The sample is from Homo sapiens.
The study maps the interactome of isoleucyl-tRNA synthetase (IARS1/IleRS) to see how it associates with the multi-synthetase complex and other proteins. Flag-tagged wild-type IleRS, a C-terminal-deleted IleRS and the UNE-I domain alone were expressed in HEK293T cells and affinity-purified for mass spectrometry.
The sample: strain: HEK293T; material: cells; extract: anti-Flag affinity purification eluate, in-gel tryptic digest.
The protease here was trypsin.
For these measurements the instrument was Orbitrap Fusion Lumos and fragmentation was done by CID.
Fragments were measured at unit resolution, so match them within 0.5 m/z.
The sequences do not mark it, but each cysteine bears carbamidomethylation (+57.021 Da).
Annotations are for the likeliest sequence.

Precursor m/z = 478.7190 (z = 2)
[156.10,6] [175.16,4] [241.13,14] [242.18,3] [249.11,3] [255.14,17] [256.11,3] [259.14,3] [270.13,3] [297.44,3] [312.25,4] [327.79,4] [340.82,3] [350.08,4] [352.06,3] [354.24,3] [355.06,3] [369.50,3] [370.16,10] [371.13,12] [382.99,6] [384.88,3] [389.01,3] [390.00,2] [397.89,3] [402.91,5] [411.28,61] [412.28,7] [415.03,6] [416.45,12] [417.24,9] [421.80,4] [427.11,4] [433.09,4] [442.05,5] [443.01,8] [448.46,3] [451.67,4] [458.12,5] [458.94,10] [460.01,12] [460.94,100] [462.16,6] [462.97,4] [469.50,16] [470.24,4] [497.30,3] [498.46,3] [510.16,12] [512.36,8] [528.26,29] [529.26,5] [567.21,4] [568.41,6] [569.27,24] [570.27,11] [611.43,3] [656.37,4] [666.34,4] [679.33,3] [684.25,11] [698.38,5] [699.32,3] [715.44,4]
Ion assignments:
m/z 156.10: y1
m/z 241.13: b2-H2O
m/z 255.14: y2
m/z 259.14: b2
m/z 354.24: y3
m/z 370.16: b3-H2O
m/z 371.13: b3-NH3
m/z 411.28: y4
m/z 412.28: y4 iso1
m/z 512.36: y5
m/z 528.26: b5-H2O
m/z 529.26: b5-H2O iso1
m/z 569.27: y6
m/z 570.27: y6 iso1
m/z 684.25: b7-H2O
m/z 698.38: y7
Likeliest peptide: EEEGTGVVH
Assignment confidence: 99%
Could also be: nothing close
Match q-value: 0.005 | Source protein: Isoleucine--tRNA ligase, cytoplasmic (IARS1, P41252) | Species: Homo sapiens | Peptide ends: one end was not made by the enzyme